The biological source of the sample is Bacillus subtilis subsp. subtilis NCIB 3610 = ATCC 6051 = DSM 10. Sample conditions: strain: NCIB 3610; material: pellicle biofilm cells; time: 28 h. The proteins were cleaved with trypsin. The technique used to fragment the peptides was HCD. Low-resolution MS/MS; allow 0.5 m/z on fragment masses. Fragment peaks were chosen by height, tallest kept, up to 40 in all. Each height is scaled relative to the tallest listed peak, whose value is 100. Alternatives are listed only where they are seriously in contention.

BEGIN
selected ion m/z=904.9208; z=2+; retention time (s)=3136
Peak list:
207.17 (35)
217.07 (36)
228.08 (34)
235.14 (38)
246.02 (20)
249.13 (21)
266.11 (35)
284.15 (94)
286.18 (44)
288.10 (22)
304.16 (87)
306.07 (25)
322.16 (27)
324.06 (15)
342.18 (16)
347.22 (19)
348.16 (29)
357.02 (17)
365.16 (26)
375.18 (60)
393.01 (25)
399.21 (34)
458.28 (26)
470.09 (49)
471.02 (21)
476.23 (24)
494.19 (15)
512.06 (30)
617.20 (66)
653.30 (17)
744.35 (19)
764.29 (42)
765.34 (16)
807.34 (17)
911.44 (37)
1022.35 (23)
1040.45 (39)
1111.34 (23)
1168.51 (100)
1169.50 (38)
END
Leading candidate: FSSAFTGAEFFFADHK, 98%
Chemical formula: C87H113N19O24 | Precursor error: +3.6 ppm | Bonds covered: 12 of 15 | Source protein: Polyketide synthase PksN (pksN, O31782) | Position in protein: 4721-4736 | Neutral mass: 1807.827 Da | Residues whose order the peaks leave open: F1-S2, F5-T6, H15-K16
Annotation: 284.15 y_2, 399.21 y_3, 470.09 y_4, 617.20 y_5, 764.29 y_6, 911.44 y_7, 1040.45 y_8, 1111.34 y_9, 1168.51 y_10, 744.35 y_13^2+, 235.14 b_2, 322.16 b_3, 393.01 b_4, 266.11 y_2-H2O, 1022.35 y_8-H2O, 217.07 b_2-H2O, 304.16 b_3-H2O, 375.18 b_4-H2O, 207.17 a_2, 365.16 a_4, 471.02 y_4 isotope, 765.34 y_6 isotope, 1169.50 y_10 isotope